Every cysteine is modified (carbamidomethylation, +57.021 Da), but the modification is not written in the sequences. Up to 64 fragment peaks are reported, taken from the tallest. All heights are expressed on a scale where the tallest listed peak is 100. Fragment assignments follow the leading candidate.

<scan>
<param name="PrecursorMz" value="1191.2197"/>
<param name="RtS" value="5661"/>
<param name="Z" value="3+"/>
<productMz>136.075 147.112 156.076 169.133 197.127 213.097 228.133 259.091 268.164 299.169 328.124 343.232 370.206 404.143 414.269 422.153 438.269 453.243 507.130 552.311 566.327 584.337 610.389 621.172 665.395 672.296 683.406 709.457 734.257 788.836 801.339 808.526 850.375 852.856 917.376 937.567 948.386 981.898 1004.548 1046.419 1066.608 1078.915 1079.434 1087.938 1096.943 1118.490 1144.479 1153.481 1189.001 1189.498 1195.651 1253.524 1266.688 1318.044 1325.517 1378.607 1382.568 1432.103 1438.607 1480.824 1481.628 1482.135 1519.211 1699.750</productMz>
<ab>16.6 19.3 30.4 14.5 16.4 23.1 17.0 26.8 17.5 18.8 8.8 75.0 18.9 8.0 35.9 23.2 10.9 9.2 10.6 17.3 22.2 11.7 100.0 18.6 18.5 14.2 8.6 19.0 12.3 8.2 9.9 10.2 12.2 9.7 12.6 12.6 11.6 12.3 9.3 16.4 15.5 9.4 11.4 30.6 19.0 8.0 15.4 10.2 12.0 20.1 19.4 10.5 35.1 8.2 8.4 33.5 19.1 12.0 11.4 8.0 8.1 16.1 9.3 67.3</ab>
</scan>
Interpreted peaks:
y1	147.11
y3	343.23
y4	414.27
y6	610.39
y7	709.46
y8	808.53
y9	937.57
y10	1066.61
y11	1195.65
y12	1266.69
y14	1480.82
y26^2+	1519.21
b2	259.09
b3	422.15
b5	672.30
b6	801.34
b10	1325.52
b11	1438.61
b13^2+	852.86
b14^2+	917.38
b15^2+	981.90
b16^2+	1046.42
b17^2+	1096.94
b18^2+	1153.48
b19^2+	1189.00
b20^2+	1253.52
b21^2+	1318.04
b22^2+	1382.57
b23^2+	1432.10
b24^2+	1481.63
b3-18	404.14
b17-18^2+	1087.94
b18-18^2+	1144.48
internal VP-28	169.13
internal VP	197.13
internal PVA	268.16
Imm-Y	136.08
b19^2+ isotope	1189.50
b24^2+ isotope	1482.14
Sequence: EEYIHEEEEHLHEEEETIAEEEVVPVAPVK [confident, 99%]
Modifications: none
Mass error: -4.3 ppm
Matched intensity: 64%
Cleavages seen: 22 of 29
From protein: Titin (Ttn, A2ASS6)
Species: Mus musculus
Neutral mass: 3570.637 Da
Residues the ladder does not order: E7-H10, H12-E13, P25-V26, P28-V29

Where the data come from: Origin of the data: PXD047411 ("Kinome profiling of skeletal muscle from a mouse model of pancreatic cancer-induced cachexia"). Sample from Mus musculus. The sample: strain: C57BL/6J; material: quadriceps muscle; extract: multiplexed kinase inhibitor bead enrichment. The protease used was trypsin. The measurements used Q Exactive HF as the mass spectrometer and HCD for fragmentation.